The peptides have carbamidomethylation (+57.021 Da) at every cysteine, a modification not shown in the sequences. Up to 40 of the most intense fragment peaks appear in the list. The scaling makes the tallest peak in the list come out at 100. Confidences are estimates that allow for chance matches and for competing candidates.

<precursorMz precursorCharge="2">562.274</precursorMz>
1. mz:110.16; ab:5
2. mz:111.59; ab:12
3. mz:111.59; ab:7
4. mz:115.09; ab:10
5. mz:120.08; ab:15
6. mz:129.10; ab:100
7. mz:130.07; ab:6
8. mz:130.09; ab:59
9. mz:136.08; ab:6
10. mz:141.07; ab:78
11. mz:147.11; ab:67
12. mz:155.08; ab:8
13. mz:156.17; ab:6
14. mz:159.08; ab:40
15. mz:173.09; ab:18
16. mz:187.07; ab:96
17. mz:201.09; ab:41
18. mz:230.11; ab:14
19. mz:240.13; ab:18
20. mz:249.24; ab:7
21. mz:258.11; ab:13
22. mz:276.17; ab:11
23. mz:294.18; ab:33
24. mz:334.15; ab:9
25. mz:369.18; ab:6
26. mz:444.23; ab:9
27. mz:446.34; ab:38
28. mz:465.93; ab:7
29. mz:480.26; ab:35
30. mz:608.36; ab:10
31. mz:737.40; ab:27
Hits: {"ADAEEKWFK": "99%"}
Mods: none; Theoretical neutral mass: 1122.5346 Da; Share of listed intensity explained: 72%; Protein match: Serine/Arginine-related protein 53 (RSRC1, Q96IZ7); Protein positions: 310-318; Precursor neutral mass: 1122.533 Da; Order not shown by the fragments: A1-D2, E5-K6
Fragment annotation:
ion	m/z
imm(F)	120.08
y1-H2O	129.10
y1-NH3	130.09
y1	147.11
a2	159.08
int(AE-CO)	173.09
b2	187.07
int(AE)	201.09
a3	230.11
b3	258.11
y2-H2O	276.17
y2	294.18
int(WF)	334.15
y3	480.26
y5	737.40

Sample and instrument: The sample was obtained from Homo sapiens. Proteins were subjected to digestion with trypsin. Fragmentation technique: HCD.